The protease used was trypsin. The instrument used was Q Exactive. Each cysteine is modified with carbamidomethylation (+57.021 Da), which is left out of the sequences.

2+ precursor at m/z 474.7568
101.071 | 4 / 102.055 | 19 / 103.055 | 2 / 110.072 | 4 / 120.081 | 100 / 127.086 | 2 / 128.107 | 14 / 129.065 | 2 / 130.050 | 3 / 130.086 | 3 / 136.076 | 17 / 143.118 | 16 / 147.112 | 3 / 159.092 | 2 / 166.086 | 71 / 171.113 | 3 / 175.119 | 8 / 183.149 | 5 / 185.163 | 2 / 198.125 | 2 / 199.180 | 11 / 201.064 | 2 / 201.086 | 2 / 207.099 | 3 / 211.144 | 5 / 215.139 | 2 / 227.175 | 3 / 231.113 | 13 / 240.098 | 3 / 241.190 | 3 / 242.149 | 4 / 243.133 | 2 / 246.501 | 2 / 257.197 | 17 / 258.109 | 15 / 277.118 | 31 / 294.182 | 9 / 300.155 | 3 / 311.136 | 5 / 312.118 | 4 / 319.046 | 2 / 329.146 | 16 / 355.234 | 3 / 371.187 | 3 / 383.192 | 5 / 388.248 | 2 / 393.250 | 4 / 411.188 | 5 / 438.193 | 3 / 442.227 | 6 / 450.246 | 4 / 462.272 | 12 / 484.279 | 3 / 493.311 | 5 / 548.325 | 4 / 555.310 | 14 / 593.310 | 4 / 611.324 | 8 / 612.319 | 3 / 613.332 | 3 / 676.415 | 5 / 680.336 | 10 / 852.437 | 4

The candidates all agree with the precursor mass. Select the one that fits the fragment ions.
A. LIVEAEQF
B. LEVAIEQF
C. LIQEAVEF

(C)
Compare the matched b and y ions: 2 for A, 2 for B and 5 for C.

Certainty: probable
Annotated peaks:
| m/z | ion |
|---|---|
| 101.071 | imm Q |
| 102.055 | imm E |
| 120.081 | imm F |
| 143.118 | internal AV-CO |
| 166.086 | y1 |
| 171.113 | internal AV |
| 199.180 | a2 |
| 201.086 | internal EA |
| 227.175 | b2 |
| 240.098 | internal QE-H2O |
| 242.149 | internal IQ |
| 258.109 | internal QE |
| 277.118 | y2-H2O |
| 300.155 | internal EAV |
| 311.136 | internal QEA-H2O |
| 329.146 | internal QEA |
| 355.234 | b3 |
| 442.227 | internal IQEA |
| 484.279 | b4 |
| 555.310 | b5 |